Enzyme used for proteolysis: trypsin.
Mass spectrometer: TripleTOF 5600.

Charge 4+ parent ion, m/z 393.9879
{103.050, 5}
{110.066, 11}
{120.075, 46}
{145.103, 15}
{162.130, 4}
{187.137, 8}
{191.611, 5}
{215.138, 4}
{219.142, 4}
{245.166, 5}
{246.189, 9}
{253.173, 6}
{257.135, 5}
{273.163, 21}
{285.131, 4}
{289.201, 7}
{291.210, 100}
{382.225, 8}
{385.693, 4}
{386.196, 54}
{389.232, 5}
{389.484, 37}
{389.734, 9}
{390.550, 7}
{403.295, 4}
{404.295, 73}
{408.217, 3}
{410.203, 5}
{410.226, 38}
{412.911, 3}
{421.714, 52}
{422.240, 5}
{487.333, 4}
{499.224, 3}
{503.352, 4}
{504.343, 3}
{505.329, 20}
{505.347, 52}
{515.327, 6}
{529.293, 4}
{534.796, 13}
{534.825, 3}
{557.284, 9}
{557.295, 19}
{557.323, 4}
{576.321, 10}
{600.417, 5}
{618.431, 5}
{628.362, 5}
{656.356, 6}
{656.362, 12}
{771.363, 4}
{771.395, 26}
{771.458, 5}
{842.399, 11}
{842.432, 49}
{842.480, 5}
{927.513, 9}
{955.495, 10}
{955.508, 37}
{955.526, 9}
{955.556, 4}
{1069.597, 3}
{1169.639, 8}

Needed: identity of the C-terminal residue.
Lysine [K].

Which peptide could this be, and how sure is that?
(+144.10)-QHFVDALLTLK(+144.10)
Confidence: high, 99%

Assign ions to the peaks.
  215.138 LT internal
  253.173 y3^2+
  273.163 b1
  285.131 HF internal
  291.210 y1
  382.225 a2
  386.196 b5^2+
  389.484 p-H2O^4+
  389.734 p-NH3^4+
  404.295 y2
  410.226 b2
  421.714 b6^2+
  487.333 y3-H2O
  505.347 y3
  529.293 a3
  534.796 b8^2+
  557.295 b3
  576.321 b9-H2O^2+
  600.417 y4-H2O
  618.431 y4
  628.362 a4
  656.362 b4
  771.395 b5
  842.432 b6
  927.513 a7
  955.508 b7
  1169.639 b9

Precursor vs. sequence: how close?
Theoretical m/z = 393.9893, thus error = -3.4 ppm.

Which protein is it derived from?
Cytochrome P450 98A3 (CYP98A3, O22203), residues 269 to 279 (other genes whose proteins hold it: 1).